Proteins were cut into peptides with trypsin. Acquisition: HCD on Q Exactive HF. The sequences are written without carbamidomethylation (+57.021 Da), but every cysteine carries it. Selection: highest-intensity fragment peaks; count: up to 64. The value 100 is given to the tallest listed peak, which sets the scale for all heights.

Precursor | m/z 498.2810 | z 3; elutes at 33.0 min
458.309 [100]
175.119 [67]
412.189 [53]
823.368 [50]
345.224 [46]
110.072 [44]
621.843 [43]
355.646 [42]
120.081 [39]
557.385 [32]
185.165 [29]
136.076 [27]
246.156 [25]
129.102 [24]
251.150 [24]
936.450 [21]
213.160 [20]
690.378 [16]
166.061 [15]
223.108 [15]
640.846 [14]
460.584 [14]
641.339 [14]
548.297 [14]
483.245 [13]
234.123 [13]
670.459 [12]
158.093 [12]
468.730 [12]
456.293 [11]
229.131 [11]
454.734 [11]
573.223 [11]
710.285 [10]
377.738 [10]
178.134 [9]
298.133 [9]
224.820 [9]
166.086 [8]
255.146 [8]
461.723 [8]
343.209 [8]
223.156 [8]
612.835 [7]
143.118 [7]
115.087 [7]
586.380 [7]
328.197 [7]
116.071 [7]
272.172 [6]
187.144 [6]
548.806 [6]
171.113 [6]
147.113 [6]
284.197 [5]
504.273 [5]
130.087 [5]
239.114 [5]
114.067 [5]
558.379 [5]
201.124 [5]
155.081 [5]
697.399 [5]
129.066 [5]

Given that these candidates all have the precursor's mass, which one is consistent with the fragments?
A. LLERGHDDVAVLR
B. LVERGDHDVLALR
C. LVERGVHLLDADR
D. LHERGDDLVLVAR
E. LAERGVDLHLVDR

LHERGDDLVLVAR, candidate D.

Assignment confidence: near certain
Explained peaks: immonium H 110.072, int VA-CO 143.118, y1-NH3+ 158.093, int VA 171.113, y1+ 175.119, int LV-CO 185.165, int LV 213.160, a2+ 223.156, y2-NH3+ 229.131, y2+ 246.156, b2+ 251.150, int LVA 284.197, y3-NH3+ 328.197, y3+ 345.224, b7++ 412.189, y4+ 458.309, y12+++ 460.584, b8++ 468.730, y10-NH3++ 548.806, y11-H2O++ 612.835, y11++ 621.843, y6+ 670.459, y12++ 690.378, b7+ 823.368, b8+ 936.450